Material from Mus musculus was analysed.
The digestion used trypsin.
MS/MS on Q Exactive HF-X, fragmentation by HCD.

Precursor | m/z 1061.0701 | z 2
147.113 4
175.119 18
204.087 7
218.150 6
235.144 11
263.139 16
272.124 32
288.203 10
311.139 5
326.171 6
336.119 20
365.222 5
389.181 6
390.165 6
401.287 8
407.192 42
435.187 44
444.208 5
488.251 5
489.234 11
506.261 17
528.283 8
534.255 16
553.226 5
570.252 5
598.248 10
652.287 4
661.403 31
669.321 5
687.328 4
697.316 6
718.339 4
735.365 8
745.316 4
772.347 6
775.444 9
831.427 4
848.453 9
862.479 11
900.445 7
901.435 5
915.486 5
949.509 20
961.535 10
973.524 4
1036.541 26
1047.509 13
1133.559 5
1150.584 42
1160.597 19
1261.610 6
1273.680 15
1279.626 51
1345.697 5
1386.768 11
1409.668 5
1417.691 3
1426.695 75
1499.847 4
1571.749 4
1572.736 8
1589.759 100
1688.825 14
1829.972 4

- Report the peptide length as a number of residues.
  17 residues in total.

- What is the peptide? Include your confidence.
  YKDTNLLILFKEDYFAK
Confidence: confident
Lower-ranked matches: n/a

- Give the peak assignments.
  147.113 [y_1+], 218.150 [y_2+], 389.181 [b_3-H2O+], 390.165 [b_3-NH3+], 407.192 [b_3+], 444.208 [DTNL internal], 528.283 [y_4+], 718.339 [b_6-NH3+], 735.365 [b_6+], 772.347 [y_6+], 831.427 [b_7-NH3+], 848.453 [b_7+], 900.445 [y_7+], 915.486 [y_15++], 961.535 [b_8+], 1047.509 [y_8+], 1160.597 [y_9+], 1273.680 [y_10+], 1386.768 [y_11+], 1499.847 [y_12+], 1829.972 [y_15+]
Likely also present: VGDYVYFENSSSNPYLIR, charge 2, m/z 1062.01; its peaks: 175.119 [y_1+], 272.124 [b_3+], 288.203 [y_2+], 401.287 [y_3+], 435.187 [b_4+], 534.255 [b_5+], 661.403 [y_5+], 697.316 [b_6+], 775.444 [y_6+], 862.479 [y_7+], 949.509 [y_8+], 1036.541 [y_9+], 1150.584 [y_10+], 1279.626 [y_11+], 1426.695 [y_12+], 1589.759 [y_13+], 1688.825 [y_14+]